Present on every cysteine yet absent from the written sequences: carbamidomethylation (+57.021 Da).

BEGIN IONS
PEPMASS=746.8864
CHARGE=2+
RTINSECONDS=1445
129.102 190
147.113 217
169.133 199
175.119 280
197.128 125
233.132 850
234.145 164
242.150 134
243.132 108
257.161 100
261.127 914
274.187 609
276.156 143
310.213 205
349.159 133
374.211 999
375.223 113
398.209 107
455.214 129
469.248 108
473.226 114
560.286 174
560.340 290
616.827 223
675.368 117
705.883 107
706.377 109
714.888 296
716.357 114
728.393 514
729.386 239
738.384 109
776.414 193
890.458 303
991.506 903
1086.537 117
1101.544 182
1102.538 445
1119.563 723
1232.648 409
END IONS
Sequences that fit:
1) M[Oxidation]LLQTNTDGKVEK (confident, 99%)
Modified residues: oxidation on M1
Elemental formula: C62H109N17O23S
Theoretical neutral mass: 1491.7603 Da
Error: -1.4 ppm
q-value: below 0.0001
Measured neutral mass: 1491.758 Da
Order not fixed by the main ion series: M1-L2, G9-K10
Fragment annotation: y1-H2O 129.102, y1 147.113, b2-CH4SO 197.128, a2 233.132, int LQ 242.150, b2 261.127, y2 276.156, b3-CH4SO 310.213, b3 374.211, y3 375.223, y10++ 560.286, y5 560.340, y11++ 616.827, y6 675.368, p-CH4SO++ 714.888, y7 776.414, y8 890.458, y9 991.506, y10-NH3 1102.538, y10 1119.563, y11 1232.648

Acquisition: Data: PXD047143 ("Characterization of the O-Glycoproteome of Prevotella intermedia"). Taxon: Prevotella intermedia ATCC 25611 = DSM 20706. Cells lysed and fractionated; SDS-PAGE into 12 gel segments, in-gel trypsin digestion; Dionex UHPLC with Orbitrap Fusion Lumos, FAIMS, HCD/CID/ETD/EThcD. Sample conditions: strain: ATCC 25611. Proteins were cut into peptides with trypsin. What were the spectra measured on? Orbitrap Fusion Lumos.